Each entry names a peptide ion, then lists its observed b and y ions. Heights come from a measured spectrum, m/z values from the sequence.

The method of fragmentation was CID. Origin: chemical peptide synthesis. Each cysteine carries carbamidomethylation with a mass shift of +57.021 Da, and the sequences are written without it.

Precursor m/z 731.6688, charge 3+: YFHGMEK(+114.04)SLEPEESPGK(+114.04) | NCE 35
261.156 | 80 "y1" / 311.139 | 20 "b2" / 318.177 | 70 "y2" / 383.155 | 10 "b6^2" / 415.230 | 360 "y3" / 429.204 | 170 "y7^2" / 448.198 | 80 "b3" / 502.262 | 120 "y4"
504.224 | 100 "b7^2" / 505.219 | 40 "b4" / 547.740 | 50 "b8^2" / 550.267 | 20 "y9^2" / 593.783 | 20 "y10^2" / 604.282 | 180 "b9^2" / 631.305 | 50 "y5" / 636.260 | 60 "b5"
668.803 | 699 "b10^2" / 714.852 | 130 "y11^2" / 717.330 | 20 "b11^2" / 760.347 | 30 "y6" / 765.302 | 90 "b6" / 781.851 | 20 "b12^2" / 844.893 | 20 "y13^2" / 846.372 | 100 "b13^2"
857.400 | 999 "y7" / 873.404 | 60 "y14^2" / 889.888 | 190 "b14^2" / 938.415 | 30 "b15^2" / 941.934 | 160 "y15^2" / 966.925 | 120 "b16^2" / 986.443 | 140 "y8" / 1007.440 | 60 "b7"
1015.468 | 10 "y16^2" / 1094.472 | 30 "b8" / 1099.527 | 30 "y9" / 1186.559 | 20 "y10" / 1207.556 | 30 "b9" / 1336.599 | 100 "b10"

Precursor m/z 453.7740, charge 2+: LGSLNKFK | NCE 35
147.113 | 120 "y1" / 171.113 | 270 "b2" / 258.145 | 190 "b3" / 294.181 | 579 "y2" / 325.205 | 170 "y5^2" / 368.721 | 460 "y6^2" / 371.229 | 100 "b4" / 380.721 | 30 "b7^2"
397.232 | 999 "y7^2" / 422.276 | 30 "y3" / 536.319 | 959 "y4" / 613.367 | 549 "b6" / 649.403 | 390 "y5" / 736.435 | 889 "y6" / 760.435 | 320 "b7" / 793.457 | 789 "y7"

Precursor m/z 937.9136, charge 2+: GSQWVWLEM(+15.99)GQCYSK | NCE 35
397.208 | 60 "y3" / 459.199 | 70 "b4" / 557.239 | 190 "y4" / 558.267 | 260 "b5" / 685.297 | 80 "y5" / 708.818 | 20 "y11^2" / 742.319 | 270 "y6" / 744.346 | 150 "b6"
801.858 | 180 "y12^2" / 857.430 | 260 "b7" / 865.887 | 40 "y13^2" / 889.354 | 300 "y7" / 909.403 | 160 "y14^2" / 986.473 | 150 "b8" / 1018.397 | 450 "y8" / 1131.481 | 430 "y9"
1133.508 | 140 "b9" / 1190.530 | 70 "b10" / 1317.560 | 999 "y10" / 1318.589 | 370 "b11" / 1416.629 | 160 "y11" / 1478.619 | 90 "b12" / 1602.708 | 30 "y12" / 1641.682 | 110 "b13"
1728.714 | 60 "b14"

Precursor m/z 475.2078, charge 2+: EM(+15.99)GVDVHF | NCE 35
166.086 | 30 "y1" / 259.124 | 130 "y4^2" / 277.085 | 20 "b2" / 303.145 | 90 "y2" / 392.668 | 250 "b7^2" / 402.214 | 200 "y3" / 410.687 | 20 "y7^2" / 517.241 | 999 "y4"
548.202 | 60 "b5" / 616.309 | 20 "y5" / 673.330 | 230 "y6" / 784.329 | 20 "b7"

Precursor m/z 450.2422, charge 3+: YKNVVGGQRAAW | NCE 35
136.074 | 20 "Imm-Y" / 205.097 | 250 "y1" / 276.134 | 90 "y2" / 292.166 | 20 "b2" / 302.676 | 270 "b5^2" / 316.169 | 20 "y5^2" / 344.680 | 80 "y6^2" / 347.171 | 20 "y3"
359.698 | 20 "b7^2" / 373.191 | 400 "y7^2" / 422.725 | 90 "y8^2" / 423.727 | 30 "b8^2" / 501.778 | 100 "b9^2" / 503.272 | 60 "y4" / 505.277 | 190 "b4" / 529.281 | 30 "y10^2"
537.296 | 310 "b10^2" / 572.815 | 999 "b11^2" / 593.328 | 30 "y11^2" / 604.345 | 200 "b5" / 631.331 | 50 "y5" / 661.367 | 40 "b6" / 688.353 | 50 "y6" / 745.374 | 649 "y7"

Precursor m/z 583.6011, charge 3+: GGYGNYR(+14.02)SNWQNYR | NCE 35
278.114 | 50 "b3" / 335.135 | 50 "b4" / 338.182 | 30 "y2" / 383.685 | 140 "y5^2" / 435.199 | 20 "b8^2" / 440.707 | 20 "y6^2" / 449.178 | 30 "b5" / 452.225 | 170 "y3"
484.223 | 30 "y7^2" / 492.220 | 50 "b9^2" / 569.281 | 220 "y8^2" / 580.284 | 20 "y4" / 612.241 | 20 "b6" / 649.289 | 60 "b11^2" / 650.813 | 380 "y9^2" / 706.311 | 20 "b12^2"
707.834 | 410 "y10^2" / 736.345 | 999 "y11^2" / 766.363 | 160 "y5" / 782.358 | 30 "b7" / 817.877 | 230 "y12^2" / 869.390 | 10 "b8" / 880.406 | 10 "y6" / 967.438 | 50 "y7"
983.433 | 40 "b9"

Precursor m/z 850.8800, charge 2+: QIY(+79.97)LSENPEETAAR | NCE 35
246.156 | 20 "y2" / 317.193 | 50 "y3" / 418.241 | 150 "y4" / 444.215 | 30 "y8^2" / 485.180 | 50 "b3" / 547.283 | 100 "y5" / 552.252 | 20 "y10^2" / 598.264 | 80 "b4"
608.794 | 10 "y11^2" / 676.326 | 30 "y6" / 685.296 | 30 "b5" / 730.309 | 80 "y12^2" / 773.379 | 999 "y7" / 786.851 | 70 "y13^2" / 814.338 | 180 "b6" / 887.422 | 659 "y8"
928.381 | 120 "b7" / 1016.464 | 180 "y9" / 1103.496 | 509 "y10" / 1154.477 | 20 "b9" / 1216.580 | 210 "y11" / 1283.519 | 40 "b10" / 1384.567 | 10 "b11" / 1459.610 | 140 "y12"
1526.641 | 30 "b13"

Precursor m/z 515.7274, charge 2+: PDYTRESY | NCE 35
182.081 | 90 "y1" / 213.087 | 390 "b2" / 269.113 | 80 "y2" / 317.153 | 30 "b5^2" / 376.150 | 110 "b3" / 381.674 | 90 "b6^2" / 398.156 | 10 "y3" / 409.688 | 20 "y6^2"
425.190 | 440 "b7^2" / 477.198 | 30 "b4" / 554.257 | 150 "y4" / 633.299 | 70 "b5" / 655.305 | 430 "y5" / 762.342 | 130 "b6" / 818.368 | 999 "y6" / 849.374 | 160 "b7"
933.395 | 500 "y7"

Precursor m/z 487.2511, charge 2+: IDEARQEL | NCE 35
229.118 | 549 "b2" / 261.145 | 30 "y2" / 357.182 | 40 "b6^2" / 358.161 | 160 "b3" / 373.196 | 60 "y6^2" / 389.203 | 50 "y3" / 421.704 | 999 "b7^2" / 429.198 | 90 "b4"
430.709 | 80 "y7^2" / 545.304 | 230 "y4" / 585.299 | 120 "b5" / 616.341 | 360 "y5" / 713.358 | 200 "b6" / 745.384 | 919 "y6" / 842.400 | 350 "b7" / 860.411 | 360 "y7"

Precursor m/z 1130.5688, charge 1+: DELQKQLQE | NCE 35
358.161 | 100 "b3" / 486.219 | 200 "b4" / 517.262 | 40 "y4" / 614.314 | 160 "b5" / 645.357 | 420 "y5" / 742.373 | 949 "b6" / 773.415 | 120 "y6" / 855.457 | 999 "b7"
886.499 | 390 "y7" / 983.516 | 949 "b8" / 1015.542 | 450 "y8"

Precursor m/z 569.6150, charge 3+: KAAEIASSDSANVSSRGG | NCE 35
281.651 | 20 "y6^2" / 289.162 | 30 "y3" / 338.672 | 50 "y7^2" / 374.191 | 20 "y8^2" / 376.194 | 180 "y4" / 400.219 | 50 "b4" / 417.707 | 20 "y9^2" / 437.219 | 20 "b9^2"
463.226 | 999 "y5" / 475.220 | 20 "y10^2" / 480.735 | 110 "b10^2" / 513.303 | 130 "b5" / 516.254 | 150 "b11^2" / 518.736 | 10 "y11^2" / 562.294 | 90 "y6" / 573.275 | 90 "b12^2"
584.340 | 80 "b6" / 597.771 | 20 "y13^2" / 622.810 | 649 "b13^2" / 654.313 | 20 "y14^2" / 666.326 | 110 "b14^2" / 671.372 | 50 "b7" / 676.337 | 240 "y7" / 709.842 | 60 "b15^2"
747.374 | 30 "y8" / 758.404 | 20 "b8" / 787.892 | 519 "b16^2" / 789.871 | 20 "y17^2" / 816.403 | 40 "b17^2" / 834.406 | 10 "y9" / 873.431 | 40 "b9" / 960.463 | 30 "b10"
1031.500 | 60 "b11" / 1145.543 | 30 "b12"